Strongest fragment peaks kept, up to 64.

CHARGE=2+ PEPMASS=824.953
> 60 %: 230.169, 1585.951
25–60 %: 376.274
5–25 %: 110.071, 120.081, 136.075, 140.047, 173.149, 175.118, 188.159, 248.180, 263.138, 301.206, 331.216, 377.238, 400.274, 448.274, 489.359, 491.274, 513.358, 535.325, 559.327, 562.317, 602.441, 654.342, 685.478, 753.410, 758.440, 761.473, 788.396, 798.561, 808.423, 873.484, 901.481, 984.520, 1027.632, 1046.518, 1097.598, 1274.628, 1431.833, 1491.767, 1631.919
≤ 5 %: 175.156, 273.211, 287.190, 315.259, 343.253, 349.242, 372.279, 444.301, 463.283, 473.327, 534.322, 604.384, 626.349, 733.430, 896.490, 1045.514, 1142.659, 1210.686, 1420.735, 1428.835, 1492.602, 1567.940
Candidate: [+229.1629]-GGFYVYELDK[+229.1629] [almost certain, 99%]
Mods: a TMT 6/10/11-plex tag on the N-terminus and a TMT 6/10/11-plex tag on K10
Monoisotopic mass: 1647.8914 Da
Bond coverage: 7 of 9
Precursor neutral mass: 1647.891 Da
Specificity: one end was not made by the enzyme
Peak identities: F immonium = 120.081, Y immonium = 136.075, intact tag = 230.169, b(1) = 287.190, y(1) = 376.274, a(3) = 463.283, b(3) = 491.274, y(3) = 604.384, a(4) = 626.349, b(4) = 654.342, y(4) = 733.430, b(5) = 753.410, y(5) = 896.490, b(7) = 1045.514

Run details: Taxon: Nematostella vectensis. Sample details: material: decellularized mesoglea (extracellular matrix). The protease used was trypsin. Acquisition instrument: Q Exactive.